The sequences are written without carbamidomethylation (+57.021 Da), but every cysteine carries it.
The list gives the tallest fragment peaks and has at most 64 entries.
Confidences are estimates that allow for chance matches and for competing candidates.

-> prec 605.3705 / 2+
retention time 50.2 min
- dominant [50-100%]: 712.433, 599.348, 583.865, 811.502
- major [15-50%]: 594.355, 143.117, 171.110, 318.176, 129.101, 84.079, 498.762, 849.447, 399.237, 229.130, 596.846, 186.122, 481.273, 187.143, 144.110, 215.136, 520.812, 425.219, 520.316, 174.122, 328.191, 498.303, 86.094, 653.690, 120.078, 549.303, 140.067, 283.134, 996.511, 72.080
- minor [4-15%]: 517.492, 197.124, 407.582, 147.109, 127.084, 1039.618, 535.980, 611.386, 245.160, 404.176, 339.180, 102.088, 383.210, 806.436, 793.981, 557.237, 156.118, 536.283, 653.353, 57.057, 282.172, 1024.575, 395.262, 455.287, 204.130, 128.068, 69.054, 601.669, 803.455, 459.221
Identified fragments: 72.08 -> immonium V, 86.09 -> immonium L/I, 129.10 -> y1-H2O, 143.12 -> a2, 171.11 -> b2, 186.12 -> y2-H2O, 204.13 -> y2, 229.13 -> internal-GK(carb), 318.18 -> y3, 395.26 -> internal-LPAL, 399.24 -> b4, 481.27 -> b5-NH3, 498.30 -> b5, 520.32 -> y10²⁺, 594.36 -> b6-NH3, 596.85 -> p-NH3²⁺, 599.35 -> y6, 611.39 -> b6, 712.43 -> y7, 811.50 -> y8, 1039.62 -> y10
Peptide: AVGK(carb)VLPALNGK (fairly confident)
PTMs: carbamylation on K4
Chemical formula: C54H96N16O15
Monoisotopic mass: 1208.7241 Da
Cleavages seen: 6 of 11
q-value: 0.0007
Observed mass: 1208.726 Da

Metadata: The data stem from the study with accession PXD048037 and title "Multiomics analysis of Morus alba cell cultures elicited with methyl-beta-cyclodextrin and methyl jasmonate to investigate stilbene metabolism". Sample from Morus alba. The sample: material: suspension culture cells; extract: total protein, phenol extraction, tryptic digest. Digestion protease: trypsin. Spectra were recorded on 6550 iFunnel Q-TOF LC/MS using CID fragmentation.